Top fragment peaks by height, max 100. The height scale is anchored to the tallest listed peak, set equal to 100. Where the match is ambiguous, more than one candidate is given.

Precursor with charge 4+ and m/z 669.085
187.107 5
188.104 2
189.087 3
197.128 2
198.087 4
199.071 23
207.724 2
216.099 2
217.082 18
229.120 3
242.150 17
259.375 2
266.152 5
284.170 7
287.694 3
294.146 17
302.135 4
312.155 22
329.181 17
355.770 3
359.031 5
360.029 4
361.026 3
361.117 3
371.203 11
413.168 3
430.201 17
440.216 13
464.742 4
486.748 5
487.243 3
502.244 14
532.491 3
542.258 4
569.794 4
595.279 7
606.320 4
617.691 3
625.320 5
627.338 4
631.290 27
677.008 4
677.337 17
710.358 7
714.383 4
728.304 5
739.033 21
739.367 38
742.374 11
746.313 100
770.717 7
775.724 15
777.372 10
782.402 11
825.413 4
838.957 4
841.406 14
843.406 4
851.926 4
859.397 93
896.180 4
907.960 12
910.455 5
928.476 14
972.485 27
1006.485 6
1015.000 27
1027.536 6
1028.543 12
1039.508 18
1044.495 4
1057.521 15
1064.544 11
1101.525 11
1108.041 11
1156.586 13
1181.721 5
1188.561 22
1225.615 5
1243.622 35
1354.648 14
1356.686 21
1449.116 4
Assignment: ESLQSVDVLREEVSEILDEMSHK selected as M+1 (0.90)
Modified residues: none | Chemical formula: C112H186N30O43S | Matched intensity: 65% | Protein's organism: Homo sapiens | Observed mass: 2672.311 Da (M+1 peak) | Order not fixed by the main ion series: E1-S2, L3-Q4, D7-V8, L9-V13, H22-K23
Ion assignments:
187.107 internal SV
188.104 internal QS-CO
189.087 a2
198.087 internal QS-H2O
199.071 b2-H2O
216.099 internal QS
217.082 b2
229.120 internal EV
242.150 internal LQ
284.170 y2
302.135 internal SVD
312.155 b3-H2O
329.181 internal SLQ
371.203 y3
430.201 y7 2+
440.216 b4-H2O
486.748 y8 2+
502.244 y4
542.258 y9-H2O 2+
631.290 y5
677.008 y17 3+
677.337 y17 3+ isotope
728.304 y6-H2O
739.033 y19 3+
739.367 y19 3+ isotope
746.313 y6
841.406 b8-NH3
859.397 y7
907.960 y15 2+
972.485 y8
1006.485 y17-NH3 2+
1015.000 y17 2+
1064.544 y18 2+
1101.525 y9
1108.041 y19 2+
1188.561 y10

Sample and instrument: The sample was prepared from Homo sapiens. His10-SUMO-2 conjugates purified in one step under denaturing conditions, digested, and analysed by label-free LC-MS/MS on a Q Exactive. Conditions of this sample: strain: U2OS; treatment: hydroxyurea; time: 24 h; extract: His10-SUMO-2 conjugate purification (denaturing). Proteins were subjected to digestion with trypsin. MS/MS fragmentation: HCD.